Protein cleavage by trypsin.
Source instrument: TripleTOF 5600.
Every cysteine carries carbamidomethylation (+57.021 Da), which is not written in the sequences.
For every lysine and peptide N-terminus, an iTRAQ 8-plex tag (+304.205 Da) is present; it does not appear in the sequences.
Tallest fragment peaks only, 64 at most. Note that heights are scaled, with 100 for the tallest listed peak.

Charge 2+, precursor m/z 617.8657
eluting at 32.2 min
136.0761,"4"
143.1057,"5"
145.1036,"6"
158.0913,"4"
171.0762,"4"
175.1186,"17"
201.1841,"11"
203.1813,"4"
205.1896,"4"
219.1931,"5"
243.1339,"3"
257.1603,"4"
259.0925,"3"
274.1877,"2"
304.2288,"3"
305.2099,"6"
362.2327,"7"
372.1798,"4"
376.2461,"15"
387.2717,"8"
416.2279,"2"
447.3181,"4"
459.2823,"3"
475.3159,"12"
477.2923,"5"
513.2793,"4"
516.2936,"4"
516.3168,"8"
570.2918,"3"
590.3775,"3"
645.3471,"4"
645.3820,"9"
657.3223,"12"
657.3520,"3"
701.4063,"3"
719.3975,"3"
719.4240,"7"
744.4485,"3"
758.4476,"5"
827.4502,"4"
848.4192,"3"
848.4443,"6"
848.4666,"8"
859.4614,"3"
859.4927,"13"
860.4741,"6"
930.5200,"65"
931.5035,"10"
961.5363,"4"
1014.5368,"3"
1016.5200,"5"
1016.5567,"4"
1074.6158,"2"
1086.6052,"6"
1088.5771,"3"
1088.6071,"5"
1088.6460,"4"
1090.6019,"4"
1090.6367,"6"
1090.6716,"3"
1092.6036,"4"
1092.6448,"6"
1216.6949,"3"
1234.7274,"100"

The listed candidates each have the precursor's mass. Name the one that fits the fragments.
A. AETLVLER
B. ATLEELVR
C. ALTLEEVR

Pick B, ATLEELVR.

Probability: 99%
Matched peaks: y(1) at 175.1186 | y(2) at 274.1877 | y(3) at 387.2717 | y(4) at 516.3168 | y(5) at 645.3471 | y(6) at 758.4476 | y(7) at 859.4927 | b(1) at 376.2461 | b(2) at 477.2923 | b(3) at 590.3775 | b(4) at 719.4240 | b(5) at 848.4666 | b(6) at 961.5363 | y(1)-NH3 at 158.0913 | y(2)-NH3 at 257.1603 | b(2)-H2O at 459.2823 | b(4)-H2O at 701.4063 | precursor at 1234.7274 | intact tag at 305.2099